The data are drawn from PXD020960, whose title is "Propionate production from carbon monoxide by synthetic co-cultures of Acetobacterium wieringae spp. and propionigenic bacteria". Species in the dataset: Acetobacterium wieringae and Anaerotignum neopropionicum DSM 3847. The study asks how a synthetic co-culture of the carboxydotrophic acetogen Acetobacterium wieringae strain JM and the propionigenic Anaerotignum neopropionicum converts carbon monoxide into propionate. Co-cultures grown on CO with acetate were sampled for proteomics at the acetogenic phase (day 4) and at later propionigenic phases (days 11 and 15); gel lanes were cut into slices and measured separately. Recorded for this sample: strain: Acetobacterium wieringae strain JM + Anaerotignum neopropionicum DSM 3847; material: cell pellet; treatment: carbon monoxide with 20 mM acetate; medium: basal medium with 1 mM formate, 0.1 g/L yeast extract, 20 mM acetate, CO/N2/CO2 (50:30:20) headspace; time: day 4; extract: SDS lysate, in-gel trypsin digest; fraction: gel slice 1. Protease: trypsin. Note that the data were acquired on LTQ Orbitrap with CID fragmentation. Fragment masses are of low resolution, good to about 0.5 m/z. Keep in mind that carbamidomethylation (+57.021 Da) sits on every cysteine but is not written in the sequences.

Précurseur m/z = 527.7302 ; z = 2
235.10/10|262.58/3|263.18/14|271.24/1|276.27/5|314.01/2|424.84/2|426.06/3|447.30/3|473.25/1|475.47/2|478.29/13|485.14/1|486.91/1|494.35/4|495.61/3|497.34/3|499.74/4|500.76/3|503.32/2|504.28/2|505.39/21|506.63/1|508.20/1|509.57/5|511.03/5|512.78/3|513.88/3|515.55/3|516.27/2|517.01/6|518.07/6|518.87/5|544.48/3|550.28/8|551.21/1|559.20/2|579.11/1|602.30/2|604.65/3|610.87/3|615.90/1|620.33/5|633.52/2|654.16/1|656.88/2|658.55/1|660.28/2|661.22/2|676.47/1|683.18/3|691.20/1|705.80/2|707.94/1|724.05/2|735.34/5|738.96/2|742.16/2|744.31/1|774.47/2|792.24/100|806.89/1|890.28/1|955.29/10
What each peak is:
a2	235.10
b2	263.18
y8^2	478.29
y4	505.39
b5	550.28
b5+i	551.21
y5	620.33
y6	735.34
y7	792.24
y8	955.29
Call: VYGDDPCTK, probability 0.99
PTMs: only the fixed ones; Monoisotopic mass: 1053.4437 Da; Matched intensity: 58%; Backbone bonds with an ion: 5 of 8; From protein: Fructose-1,6-bisphosphatase class 3 (fbp, A0ABY6HCZ3); Measured neutral mass: 1053.446 Da